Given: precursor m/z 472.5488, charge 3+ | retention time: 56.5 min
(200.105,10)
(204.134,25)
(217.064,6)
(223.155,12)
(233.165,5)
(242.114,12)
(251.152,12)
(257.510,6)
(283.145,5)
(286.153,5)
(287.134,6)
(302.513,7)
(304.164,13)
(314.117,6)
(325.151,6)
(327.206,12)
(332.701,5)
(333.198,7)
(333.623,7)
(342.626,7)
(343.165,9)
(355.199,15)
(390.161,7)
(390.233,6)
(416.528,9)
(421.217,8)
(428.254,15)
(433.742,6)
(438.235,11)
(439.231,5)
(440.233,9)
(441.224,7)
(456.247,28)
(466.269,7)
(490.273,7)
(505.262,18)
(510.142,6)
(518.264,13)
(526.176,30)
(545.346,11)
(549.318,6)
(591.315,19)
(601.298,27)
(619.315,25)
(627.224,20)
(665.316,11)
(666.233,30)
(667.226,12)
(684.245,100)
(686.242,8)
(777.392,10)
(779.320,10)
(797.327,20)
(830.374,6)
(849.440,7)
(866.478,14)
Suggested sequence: TPSGLYLGTC(cys)ER
Assignment confidence: probable, 90%
Other candidates: -
Error: +1.8 ppm | Intensity explained: 62% | Cleavages seen: 7 of 11 | Protein match: Basement membrane-specific heparan sulfate proteoglycan core protein (HSPG2, P98160) | Location: 1147-1158 | Organism: Homo sapiens | Precursor neutral mass: 1414.625 Da | Stretches of unproven order: T1-G4, E11-R12
Marked peaks: 304.16 [y2] | 526.18 [y3] | 627.22 [y4] | 314.12 [y4++] | 684.25 [y5] | 342.63 [y5++] | 797.33 [y6] | 343.17 [b4] | 456.25 [b5] | 619.32 [b6] | 286.15 [y2-H2O] | 287.13 [y2-NH3] | 666.23 [y5-H2O] | 667.23 [y5-NH3] | 333.62 [y5-H2O++] | 779.32 [y6-H2O] | 390.16 [y6-H2O++] | 325.15 [b4-H2O] | 438.24 [b5-H2O] | 601.30 [b6-H2O] | 428.25 [a5] | 591.32 [a6] | 242.11 [internal PSG] | 355.20 [internal PSGL] | 518.26 [internal PSGLY]

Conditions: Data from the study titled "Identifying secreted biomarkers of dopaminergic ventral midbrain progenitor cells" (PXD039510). Source organism: Homo sapiens. Sample conditions: method: label-free LC-MS/MS, Q Exactive HF-X. The digesting enzyme was trypsin. Fragmentation technique: HCD.